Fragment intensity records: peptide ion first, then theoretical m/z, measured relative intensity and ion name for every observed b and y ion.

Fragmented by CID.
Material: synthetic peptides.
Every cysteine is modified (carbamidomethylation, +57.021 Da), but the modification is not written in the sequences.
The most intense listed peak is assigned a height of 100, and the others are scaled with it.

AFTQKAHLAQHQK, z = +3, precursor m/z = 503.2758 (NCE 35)
(219.113 10.0) <b2>
(275.171 4.0) <y2>
(320.160 3.0) <b3>
(362.709 11.0) <y6²⁺>
(392.709 7.0) <b7²⁺>
(412.230 4.0) <y3>
(448.219 2.0) <b4>
(449.251 10.0) <b8²⁺>
(466.757 11.0) <y8²⁺>
(484.769 12.0) <b9²⁺>
(530.804 8.0) <y9²⁺>
(540.289 7.0) <y4>
(548.799 2.0) <b10²⁺>
(576.314 1.0) <b5>
(594.833 9.0) <y10²⁺>
(611.326 17.0) <y5>
(617.328 15.0) <b11²⁺>
(645.357 100.0) <y11²⁺>
(647.351 4.0) <b6>
(681.357 23.0) <b12²⁺>
(718.891 5.0) <y12²⁺>
(724.410 9.0) <y6>
(784.410 4.0) <b7>

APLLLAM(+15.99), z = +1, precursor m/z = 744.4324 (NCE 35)
(237.090 4.0) <y2>
(282.181 5.0) <b3>
(350.174 16.0) <y3>
(395.265 27.0) <b4>
(463.258 22.0) <y4>
(508.349 77.0) <b5>
(576.343 5.0) <y5>
(579.386 100.0) <b6>
(673.395 4.0) <y6>

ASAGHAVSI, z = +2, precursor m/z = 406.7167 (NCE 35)
(132.102 12.0) <y1>
(159.076 6.0) <b2>
(219.134 65.0) <y2>
(297.653 2.0) <b7²⁺>
(318.202 3.0) <y3>
(327.682 12.0) <y7²⁺>
(341.169 12.0) <b8²⁺>
(371.198 9.0) <y8²⁺>
(389.239 19.0) <y4>
(424.194 2.0) <b5>
(495.231 2.0) <b6>
(583.320 5.0) <y6>
(594.299 100.0) <b7>
(654.357 21.0) <y7>
(681.331 27.0) <b8>
(741.389 2.0) <y8>

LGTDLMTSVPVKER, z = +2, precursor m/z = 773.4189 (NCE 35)
(304.162 2.0) <y2>
(387.187 9.0) <b4>
(432.257 5.0) <y3>
(458.267 2.0) <y8²⁺>
(500.271 8.0) <b5>
(523.787 3.0) <y9²⁺>
(531.325 3.0) <y4>
(580.329 16.0) <y10²⁺>
(628.378 100.0) <y5>
(631.312 6.0) <b6>
(637.842 8.0) <y11²⁺>
(686.363 2.0) <b13²⁺>
(688.366 15.0) <y12²⁺>
(716.877 8.0) <y13²⁺>
(727.446 24.0) <y6>
(732.360 5.0) <b7>
(814.478 46.0) <y7>
(819.392 2.0) <b8>
(915.526 83.0) <y8>
(918.460 4.0) <b9>
(1046.566 55.0) <y9>
(1159.650 10.0) <y10>
(1274.677 2.0) <y11>
(1371.719 5.0) <b13>

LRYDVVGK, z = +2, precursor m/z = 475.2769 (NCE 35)
(147.113 6.0) <y1>
(201.639 4.0) <y4²⁺>
(204.134 35.0) <y2>
(270.192 3.0) <b2>
(303.203 13.0) <y3>
(402.271 37.0) <y4>
(418.735 2.0) <y7²⁺>
(517.298 1.0) <y5>
(548.283 59.0) <b4>
(647.351 36.0) <b5>
(680.361 10.0) <y6>
(746.420 100.0) <b6>
(803.441 48.0) <b7>

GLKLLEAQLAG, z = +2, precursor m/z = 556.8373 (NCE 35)
(260.160 6.0) <y3>
(299.208 4.0) <b3>
(388.219 12.0) <y4>
(412.292 5.0) <b4>
(427.261 4.0) <b8²⁺>
(459.256 17.0) <y5>
(483.803 25.0) <b9²⁺>
(519.321 100.0) <b10²⁺>
(525.376 36.0) <b5>
(588.299 23.0) <y6>
(654.419 30.0) <b6>
(701.383 3.0) <y7>
(725.456 26.0) <b7>
(814.467 8.0) <y8>
(853.514 23.0) <b8>
(942.562 2.0) <y9>
(966.598 20.0) <b9>

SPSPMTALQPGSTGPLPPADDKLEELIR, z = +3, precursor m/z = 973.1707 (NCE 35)
(401.287 3.0) <y3>
(450.779 1.0) <y7²⁺>
(500.217 1.0) <b5>
(508.293 2.0) <y8²⁺>
(530.330 3.0) <y4>
(565.806 2.0) <y9²⁺>
(601.265 4.0) <b6>
(649.851 3.0) <y11²⁺>
(659.372 2.0) <y5>
(672.302 3.0) <b7>
(698.378 47.0) <y12²⁺>
(754.920 1.0) <y13²⁺>
(772.456 3.0) <y6>
(785.386 6.0) <b8>
(803.446 4.0) <y14²⁺>
(831.957 9.0) <y15²⁺>
(900.551 5.0) <y7>
(913.445 18.0) <b9>
(925.997 3.0) <y17²⁺>
(954.507 4.0) <y18²⁺>
(1003.034 100.0) <y19²⁺>
(1015.578 5.0) <y8>
(1067.519 15.0) <b11>
(1073.528 2.0) <b22²⁺>
(1123.605 27.0) <y21²⁺>
(1130.605 3.0) <y9>
(1154.551 5.0) <b12>
(1159.124 18.0) <y22²⁺>
(1194.591 3.0) <b24²⁺>
(1201.642 2.0) <y10>
(1209.647 17.0) <y23²⁺>
(1255.599 2.0) <b13>
(1259.113 2.0) <b25²⁺>
(1275.168 4.0) <y24²⁺>
(1298.695 5.0) <y11>
(1312.620 2.0) <b14>
(1315.655 2.0) <b26²⁺>
(1323.694 27.0) <y25²⁺>
(1367.210 6.0) <y26²⁺>
(1372.197 2.0) <b27²⁺>
(1395.748 16.0) <y12>
(1522.757 7.0) <b16>
(1605.885 2.0) <y14>